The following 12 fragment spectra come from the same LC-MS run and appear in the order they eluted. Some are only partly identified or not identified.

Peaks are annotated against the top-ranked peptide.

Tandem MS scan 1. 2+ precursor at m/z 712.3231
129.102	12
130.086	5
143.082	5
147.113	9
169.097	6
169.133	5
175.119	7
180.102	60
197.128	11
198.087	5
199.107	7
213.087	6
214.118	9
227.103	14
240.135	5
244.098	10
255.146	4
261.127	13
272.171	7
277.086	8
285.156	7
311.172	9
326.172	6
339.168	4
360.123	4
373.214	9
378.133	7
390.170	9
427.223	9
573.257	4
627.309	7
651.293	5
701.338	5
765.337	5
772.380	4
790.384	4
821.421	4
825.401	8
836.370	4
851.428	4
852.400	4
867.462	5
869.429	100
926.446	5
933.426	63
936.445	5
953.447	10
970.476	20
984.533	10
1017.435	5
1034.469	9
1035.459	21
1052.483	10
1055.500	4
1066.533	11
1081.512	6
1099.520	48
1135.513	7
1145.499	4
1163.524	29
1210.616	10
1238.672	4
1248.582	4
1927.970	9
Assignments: 175.119: y1 +R; 272.171: y2 +P; 373.214: y3 +T; 651.293: y5 +M(+15.99)M; 765.337: y6 +N; 836.370: y7 +A; 933.426: y8 +P; 1034.469: y9 +T; 1163.524: y10 +E; 261.127: b2 +LM(+15.99); 390.170: b3 +E; 255.146: y2-NH3; 701.338: y6-CH4SO; 772.380: y7-CH4SO; 869.429: y8-CH4SO; 970.476: y9-CH4SO; 1017.435: y9-NH3; 1099.520: y10-CH4SO; 1145.499: y10-H2O; 573.257: y10-H2O^2; 197.128: b2-CH4SO; 326.172: b3-CH4SO; 360.123: internal M(+15.99)ET-H2O; 378.133: internal M(+15.99)ET
ID: LM(+15.99)ETPANM(+15.99)MTPR
Certainty: 50%
Runners-up: LM(+15.99)ETPANMM(+15.99)TPR - 50%
Likely co-fragmented peptide: AAAAAAAEPPPPPEPAPEPEPEKKEPEK, 4+, precursor 712.11. Ions: 143.082: b2; 147.113: y1; 214.118: b3; 285.156: b4; 627.309: b8; 984.533: y8; 1927.970: y17

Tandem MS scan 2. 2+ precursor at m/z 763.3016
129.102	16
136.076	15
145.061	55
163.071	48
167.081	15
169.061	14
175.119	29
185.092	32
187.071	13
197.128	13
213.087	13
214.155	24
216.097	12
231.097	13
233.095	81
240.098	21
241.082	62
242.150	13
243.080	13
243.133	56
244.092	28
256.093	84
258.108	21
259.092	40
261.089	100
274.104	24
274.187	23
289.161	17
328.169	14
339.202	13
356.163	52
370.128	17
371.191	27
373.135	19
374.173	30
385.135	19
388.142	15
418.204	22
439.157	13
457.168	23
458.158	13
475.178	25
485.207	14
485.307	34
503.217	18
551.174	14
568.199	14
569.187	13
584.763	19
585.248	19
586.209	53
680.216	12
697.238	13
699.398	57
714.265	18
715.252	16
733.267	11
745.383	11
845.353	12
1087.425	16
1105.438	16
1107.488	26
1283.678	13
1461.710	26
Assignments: 163.071: y2 +GS; 261.089: b2 +EM; 374.173: b3 +L; 503.217: b4 +E; 1105.438: b10; 145.061: y2-H2O; 274.104: y3-H2O; 733.267: y7-H2O; 243.080: b2-H2O; 356.163: b3-H2O; 485.207: b4-H2O; 1087.425: b10-H2O; 233.095: a2; 371.191: internal LEQ; 373.135: internal NEE
ID: EMLEQSGSNEEEGS
Certainty: 90%
Residues the ladder does not order: E1-M2, Q5-E10, G13-S14

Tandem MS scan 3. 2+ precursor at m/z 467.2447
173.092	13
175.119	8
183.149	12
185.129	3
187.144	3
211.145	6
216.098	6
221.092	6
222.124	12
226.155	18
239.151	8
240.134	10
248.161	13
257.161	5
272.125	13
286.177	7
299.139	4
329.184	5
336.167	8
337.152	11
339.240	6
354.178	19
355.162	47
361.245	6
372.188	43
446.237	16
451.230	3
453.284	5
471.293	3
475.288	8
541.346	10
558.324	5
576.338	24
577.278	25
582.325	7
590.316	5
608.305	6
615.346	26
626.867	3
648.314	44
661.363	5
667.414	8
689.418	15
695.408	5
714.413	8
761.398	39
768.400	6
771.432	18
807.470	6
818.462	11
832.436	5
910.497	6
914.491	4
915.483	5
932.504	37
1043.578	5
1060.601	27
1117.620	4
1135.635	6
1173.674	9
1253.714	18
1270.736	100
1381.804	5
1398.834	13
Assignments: 175.119: y1 +R; 446.237: y4 +GVD; 577.278: y5 +M; 648.314: y6 +A; 761.398: y7 +L; 832.436: y8 +A; 173.092: b2 +TA; 286.177: b3 +L; 372.188: y3-NH3; 272.125: internal GVD
ID: TALAMGVDR
Certainty: 99%
Residues the ladder does not order: G6-D8
Likely co-fragmented peptide: QKDPKPLKNEITNLTK, 4+, precursor 467.52. Ions: 248.161: y2; 257.161: b2; 361.245: y3; 475.288: y4; 576.338: y5; 689.418: y6; 807.470: b7; 818.462: y7; 932.504: y8; 1060.601: y9; 1270.736: y11; 1398.834: y12

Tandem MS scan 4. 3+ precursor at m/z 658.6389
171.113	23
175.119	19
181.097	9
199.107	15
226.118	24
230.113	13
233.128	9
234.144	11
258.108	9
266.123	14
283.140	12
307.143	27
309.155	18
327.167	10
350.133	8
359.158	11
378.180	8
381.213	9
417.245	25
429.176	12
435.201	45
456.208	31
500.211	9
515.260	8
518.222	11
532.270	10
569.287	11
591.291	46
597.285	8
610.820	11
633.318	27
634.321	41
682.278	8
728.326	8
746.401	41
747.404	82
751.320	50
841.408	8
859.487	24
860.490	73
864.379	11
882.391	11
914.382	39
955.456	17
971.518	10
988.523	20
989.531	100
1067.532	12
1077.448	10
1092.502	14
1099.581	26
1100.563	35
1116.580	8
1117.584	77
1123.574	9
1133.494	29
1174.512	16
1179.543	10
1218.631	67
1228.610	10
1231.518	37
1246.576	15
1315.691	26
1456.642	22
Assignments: 234.144: y2 +SK; 381.213: y3 +F; 597.285: y5 +SE; 728.326: y6 +M; 841.408: y7 +L; 955.456: y8 +N; 1092.502: y9 +H; 1179.543: y10 +S; 266.123: b2 +HQ; 682.278: b6; 882.391: b8 +LS; 1133.494: b10 +HN; 1246.576: b11 +L; 864.379: b8-H2O
ID: HQTDEALSHNLMSEFSK
Certainty: 90%
Residues the ladder does not order: H1-Q2, T3-A6, S13-E14, S16-K17

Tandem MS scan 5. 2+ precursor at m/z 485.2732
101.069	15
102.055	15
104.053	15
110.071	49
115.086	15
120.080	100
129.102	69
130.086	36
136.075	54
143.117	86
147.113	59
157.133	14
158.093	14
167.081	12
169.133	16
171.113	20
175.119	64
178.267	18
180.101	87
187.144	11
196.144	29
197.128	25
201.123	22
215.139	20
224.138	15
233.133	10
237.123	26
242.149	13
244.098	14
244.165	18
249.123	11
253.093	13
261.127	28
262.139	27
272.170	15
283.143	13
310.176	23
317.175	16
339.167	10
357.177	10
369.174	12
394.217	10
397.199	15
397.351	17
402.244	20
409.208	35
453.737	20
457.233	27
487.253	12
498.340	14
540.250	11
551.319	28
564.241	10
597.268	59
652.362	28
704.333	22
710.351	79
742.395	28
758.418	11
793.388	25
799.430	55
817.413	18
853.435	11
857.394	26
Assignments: 147.113: y1 +K; 310.176: y2 +Y; 551.319: y5 +AGL; 652.362: y6 +T; 799.430: y7 +F; 171.113: b2 +GI; 129.102: y1-H2O; 130.086: y1-NH3; 143.117: a2; 242.149: internal AGL; 120.080: Imm-F; 136.075: Imm-Y
ID: GIFTAGLYK
Certainty: 98%
Residues the ladder does not order: G1-I2, A5-L7

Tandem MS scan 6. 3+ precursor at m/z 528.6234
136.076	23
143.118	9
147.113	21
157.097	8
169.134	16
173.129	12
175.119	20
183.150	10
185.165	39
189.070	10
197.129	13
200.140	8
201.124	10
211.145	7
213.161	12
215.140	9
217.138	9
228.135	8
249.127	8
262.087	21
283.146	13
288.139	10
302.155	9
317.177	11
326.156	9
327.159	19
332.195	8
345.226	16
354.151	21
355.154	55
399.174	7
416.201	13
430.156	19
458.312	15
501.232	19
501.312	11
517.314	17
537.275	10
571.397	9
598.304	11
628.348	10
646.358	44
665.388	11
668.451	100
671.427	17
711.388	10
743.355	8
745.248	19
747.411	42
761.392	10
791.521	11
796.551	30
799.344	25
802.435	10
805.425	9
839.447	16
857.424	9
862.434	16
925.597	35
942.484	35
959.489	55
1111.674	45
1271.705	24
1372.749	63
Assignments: 175.119: y1 +R; 517.314: y4 +TIQ; 646.358: y5 +E; 598.304: b5; 711.388: b6 +L; 839.447: b8 +AG; 628.348: y5-H2O
ID: VHFVDLAGVETIQR
Certainty: 90%
Residues the ladder does not order: V1-D5, A7-G8, T11-Q13
Likely co-fragmented peptide: LVTC(+57.02)WEKPIIIGR, 3+, precursor 528.97. Ions: 213.161: b2; 345.226: y3; 458.312: y4; 571.397: y5; 668.451: y6; 796.551: y7; 925.597: y8; 1111.674: y9; 1271.705: y10; 1372.749: y11

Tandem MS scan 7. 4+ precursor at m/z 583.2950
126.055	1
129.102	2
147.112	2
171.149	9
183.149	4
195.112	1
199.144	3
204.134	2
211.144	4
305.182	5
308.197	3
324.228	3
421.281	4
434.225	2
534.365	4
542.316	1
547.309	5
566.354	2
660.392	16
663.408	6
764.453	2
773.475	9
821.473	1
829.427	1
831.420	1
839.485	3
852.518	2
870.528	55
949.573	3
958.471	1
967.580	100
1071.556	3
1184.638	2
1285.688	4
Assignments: 542.316: y5; 829.427: y8 +ATD; 958.471: y9 +E; 1071.556: y10 +L; 1184.638: y11 +I; 1285.688: y12 +T
ID: LVQC(+57.02)GLC(+57.02)DVTILEATDRPGGR
Certainty: 90%
Residues the ladder does not order: L1-V9, A14-D16, R17-R21

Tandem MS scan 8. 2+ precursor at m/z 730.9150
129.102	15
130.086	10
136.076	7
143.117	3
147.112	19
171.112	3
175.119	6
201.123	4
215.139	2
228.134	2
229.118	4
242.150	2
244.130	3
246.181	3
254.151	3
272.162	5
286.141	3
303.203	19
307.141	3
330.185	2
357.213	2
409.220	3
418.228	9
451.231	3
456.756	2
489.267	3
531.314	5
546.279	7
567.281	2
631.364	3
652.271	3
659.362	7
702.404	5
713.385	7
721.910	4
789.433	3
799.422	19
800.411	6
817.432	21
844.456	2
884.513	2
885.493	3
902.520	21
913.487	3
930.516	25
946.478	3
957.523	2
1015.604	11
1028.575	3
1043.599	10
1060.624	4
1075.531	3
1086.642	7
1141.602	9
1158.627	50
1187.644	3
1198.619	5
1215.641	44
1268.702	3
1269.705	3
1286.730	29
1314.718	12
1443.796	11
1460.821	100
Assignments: 147.112: y1 +K; 246.181: y2 +V; 303.203: y3 +G; 418.228: y4 +D; 531.314: y5 +L; 546.279: b4; 659.362: b5 +L; 817.432: b7 +AS; 409.220: b7^2; 930.516: b8 +I; 1043.599: b9 +L; 1158.627: b10 +D; 1215.641: b11 +G; 1314.718: b12 +V; 129.102: y1-H2O; 130.086: y1-NH3; 357.213: y7-H2O^2; 799.422: b7-H2O; 800.411: b7-NH3; 913.487: b8-NH3; 456.756: b8-H2O^2; 1141.602: b10-NH3; 1198.619: b11-NH3; 631.364: a5; 789.433: a7; 902.520: a8; 1015.604: a9; 1286.730: a12; 721.910: precursor-H2O^2; 1460.821: precursor; 201.123: internal SI; 229.118: internal LD; 242.150: internal QL; 254.151: internal LAS-H2O; 272.162: internal LAS; 286.141: internal LDG
ID: RNFQLASILDGVK
Certainty: 99%
Residues the ladder does not order: R1-Q4, A6-S7

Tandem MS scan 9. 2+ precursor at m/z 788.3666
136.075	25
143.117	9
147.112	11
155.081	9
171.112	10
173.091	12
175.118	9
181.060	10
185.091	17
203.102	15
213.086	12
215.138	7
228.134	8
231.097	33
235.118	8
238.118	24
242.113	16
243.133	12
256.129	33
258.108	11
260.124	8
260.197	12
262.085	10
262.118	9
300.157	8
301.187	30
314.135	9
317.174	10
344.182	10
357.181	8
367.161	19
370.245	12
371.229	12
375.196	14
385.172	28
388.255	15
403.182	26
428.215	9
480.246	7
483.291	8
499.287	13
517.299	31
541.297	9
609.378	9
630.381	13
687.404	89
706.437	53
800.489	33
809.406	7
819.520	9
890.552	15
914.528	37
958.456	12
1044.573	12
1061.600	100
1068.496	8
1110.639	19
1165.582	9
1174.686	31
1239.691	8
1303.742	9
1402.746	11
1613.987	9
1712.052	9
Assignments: 147.112: y1 +K; 301.187: y3 +PG; 958.456: y8; 262.085: b2 +NM(+15.99)
ID: NM(+15.99)GWLWNLEDPGK
Certainty: 90%
Residues the ladder does not order: N1-M2, G3-L5, W6-D10, P11-G12
Likely co-fragmented peptide: ATTEIFNIGLEQLK, 2+, precursor 788.93. Ions: 173.091: b2; 260.197: y2; 388.255: y3; 403.182: b4; 517.299: y4; 630.381: y5; 687.404: y6; 800.489: y7; 914.528: y8; 1061.600: y9; 1174.686: y10

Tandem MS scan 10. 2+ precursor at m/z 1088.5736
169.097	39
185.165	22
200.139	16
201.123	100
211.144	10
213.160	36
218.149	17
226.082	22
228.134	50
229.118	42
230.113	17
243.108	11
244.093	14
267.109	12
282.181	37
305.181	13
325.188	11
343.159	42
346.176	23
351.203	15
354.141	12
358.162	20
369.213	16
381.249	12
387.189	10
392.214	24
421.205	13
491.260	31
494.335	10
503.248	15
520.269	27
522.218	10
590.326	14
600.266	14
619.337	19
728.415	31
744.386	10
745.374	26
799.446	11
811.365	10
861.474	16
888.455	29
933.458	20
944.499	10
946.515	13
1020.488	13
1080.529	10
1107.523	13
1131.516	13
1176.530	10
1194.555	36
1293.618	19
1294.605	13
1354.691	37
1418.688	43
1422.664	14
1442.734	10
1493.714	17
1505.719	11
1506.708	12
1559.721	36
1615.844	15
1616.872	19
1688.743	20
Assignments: 218.149: y2 +AK; 491.260: y4 +SW; 590.326: y5 +V; 861.474: y8 +GTI; 213.160: b2 +VL; 494.335: b5 +LPA; 200.139: y2-H2O; 201.123: y2-NH3; 1418.688: y13-CH4SO; 1505.719: y14-CH4SO; 1354.691: b13-H2O; 185.165: a2; 282.181: internal LPA; 369.213: internal PALS
ID: VLLPALSPTM(+15.99)EM(+15.99)GTIVSWAK
Certainty: 90%
Residues the ladder does not order: V1-L2, L3-A5, L6-M12, G13-I15, S17-W18, A19-K20
Likely co-fragmented peptide: DIENQYETQITQIEHEVSSSGQEVQSSAK, 3+, precursor 1088.84. Ions: 229.118: b2; 305.181: y3; 358.162: b3; 392.214: y4; 520.269: y5; 600.266: b5; 619.337: y6; 933.458: y9; 1020.488: y10; 1107.523: y11; 1194.555: y12; 1293.618: y13; 1422.664: y14; 1559.721: y15

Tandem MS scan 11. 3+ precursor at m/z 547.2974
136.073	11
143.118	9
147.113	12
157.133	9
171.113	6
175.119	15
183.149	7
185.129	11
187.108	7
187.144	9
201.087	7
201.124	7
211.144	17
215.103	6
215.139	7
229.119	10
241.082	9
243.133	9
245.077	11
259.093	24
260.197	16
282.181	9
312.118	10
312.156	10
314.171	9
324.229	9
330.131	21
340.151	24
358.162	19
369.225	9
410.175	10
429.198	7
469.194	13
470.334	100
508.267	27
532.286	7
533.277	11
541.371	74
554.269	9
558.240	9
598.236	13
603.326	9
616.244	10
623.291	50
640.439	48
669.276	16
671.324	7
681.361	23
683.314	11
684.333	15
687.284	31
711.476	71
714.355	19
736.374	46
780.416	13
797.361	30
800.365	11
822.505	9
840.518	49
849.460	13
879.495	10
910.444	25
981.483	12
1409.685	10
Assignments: 147.113: y1 +K; 260.197: y2 +I; 187.144: y3^2 +L; 470.334: y4 +P; 541.371: y5 +A; 640.439: y6 +V; 711.476: y7 +A; 840.518: y8 +E; 259.093: b2 +EE; 358.162: b3 +V; 616.244: b5 +EE; 687.284: b6 +A; 800.365: b7 +L; 822.505: y8-H2O; 241.082: b2-H2O; 340.151: b3-H2O; 469.194: b4-H2O; 598.236: b5-H2O; 669.276: b6-H2O; 143.118: internal AV-CO; 157.133: internal AL-CO; 171.113: internal AV; 183.149: internal PL-CO; 185.129: internal AL; 201.087: internal EA; 201.124: internal EV-CO; 211.144: internal PL; 215.139: internal LE-CO; 229.119: internal EV; 243.133: internal LE; 282.181: internal APL; 312.118: internal EEA-H2O; 314.171: internal EAL; 324.229: internal PLI; 330.131: internal EEA; 429.198: internal VEEA
ID: EEVEEALEAVAPLIK
Certainty: 99%
Residues the ladder does not order: none

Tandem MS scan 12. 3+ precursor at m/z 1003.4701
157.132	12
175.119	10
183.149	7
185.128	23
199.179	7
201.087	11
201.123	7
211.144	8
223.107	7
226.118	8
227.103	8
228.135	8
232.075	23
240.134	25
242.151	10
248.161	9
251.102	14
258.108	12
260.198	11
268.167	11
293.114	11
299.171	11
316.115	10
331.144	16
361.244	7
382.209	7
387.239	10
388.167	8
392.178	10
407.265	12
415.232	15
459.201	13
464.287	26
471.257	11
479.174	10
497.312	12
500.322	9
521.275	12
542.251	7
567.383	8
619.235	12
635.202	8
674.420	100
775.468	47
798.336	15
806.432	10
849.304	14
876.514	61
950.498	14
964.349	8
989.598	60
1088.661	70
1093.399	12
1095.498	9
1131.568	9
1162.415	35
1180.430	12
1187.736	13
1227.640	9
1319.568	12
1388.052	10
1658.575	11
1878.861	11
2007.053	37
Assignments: 260.198: y2 +LK; 407.265: y3 +F; 464.287: y4 +G; 674.420: y6 +PL; 775.468: y7 +T; 876.514: y8 +T; 989.598: y9 +I; 1088.661: y10 +V; 1187.736: y11 +V; 232.075: b2 +AC(+57.02); 331.144: b3 +V; 459.201: b4 +Q; 619.235: b5 +C(+57.02); 964.349: b8 +TED; 1093.399: b9 +E; 1180.430: b10 +S; 1658.575: b14; 1162.415: b10-H2O; 183.149: internal PL-CO; 201.087: internal EA; 211.144: internal PL; 223.107: internal SY-CO; 228.135: internal VQ; 251.102: internal SY; 268.167: internal PLG; 293.114: internal YE; 316.115: internal EAD; 388.167: internal C(+57.02)VQ; 415.232: internal PLGF; 479.174: internal YEAD
ID: AC(+57.02)VQC(+57.02)TEDESYEADYVVITTPLGFLK
Certainty: 99%
Residues the ladder does not order: A1-C2, T6-D8, Y11-D14, P21-L22, L25-K26

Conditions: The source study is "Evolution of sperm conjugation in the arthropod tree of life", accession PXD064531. Experimental condition: organism: Cuerna striata; material: spermatostyles (pooled from several males); extract: SDS-PAGE gel slice, in-gel tryptic digest; fraction: gel slice 3. Cleavage enzyme: trypsin. What were the spectra measured on? Orbitrap Fusion Lumos.